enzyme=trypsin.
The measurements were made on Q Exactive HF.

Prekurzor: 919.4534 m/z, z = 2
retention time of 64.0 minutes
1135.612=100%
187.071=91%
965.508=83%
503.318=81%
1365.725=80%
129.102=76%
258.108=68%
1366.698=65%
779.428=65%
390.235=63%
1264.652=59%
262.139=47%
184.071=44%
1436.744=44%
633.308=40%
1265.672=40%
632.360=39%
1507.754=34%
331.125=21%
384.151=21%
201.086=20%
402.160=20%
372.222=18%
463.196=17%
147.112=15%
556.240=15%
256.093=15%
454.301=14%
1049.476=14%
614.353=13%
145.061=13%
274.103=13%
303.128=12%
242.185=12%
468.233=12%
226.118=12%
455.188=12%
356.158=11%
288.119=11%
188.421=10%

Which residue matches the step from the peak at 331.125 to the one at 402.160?
The peaks are 71.035 apart, matching alanine (A) with residue mass 71.037.

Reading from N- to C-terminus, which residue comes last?
That is lysine (K).

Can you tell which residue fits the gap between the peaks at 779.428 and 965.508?
The match is tryptophan (W): gap 186.080, residue mass 186.079.

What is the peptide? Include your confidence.
  GSGEAATEGLWFEIKDK (secure, 99%)

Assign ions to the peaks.
y1 +K at 147.112; y2 +D at 262.139; y3 +K at 390.235; y4 +I at 503.318; y5 +E at 632.360; y6 +F at 779.428; y7 +W at 965.508; y9 +GL at 1135.612; y10 +E at 1264.652; y12 +AT at 1436.744; b2 +GS at 145.061; b4 +GE at 331.125; b5 +A at 402.160; y1-H2O at 129.102; y3-H2O at 372.222; y5-H2O at 614.353; b3-H2O at 184.071; b5-H2O at 384.151; b6-H2O at 455.188; b7-H2O at 556.240; a4 at 303.128; internal-GE at 187.071; internal-EA at 201.086; internal-IK at 242.185; internal-SGE-H2O at 256.093; internal-GEA at 258.108; internal-SGE at 274.103; internal-TEG at 288.119; internal-WFE at 463.196

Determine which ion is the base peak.
That peak, m/z 1135.612, is y9: the last 9 residues (GLWFEIKDK), charge 1+.

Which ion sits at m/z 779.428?
The ion observed at m/z 779.428 is y6. It represents the last 6 residues (FEIKDK), charge 1+.

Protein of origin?
Alanine--tRNA ligase (alaS, N0B5V1, Hyphomicrobium denitrificans), residues 444 to 460.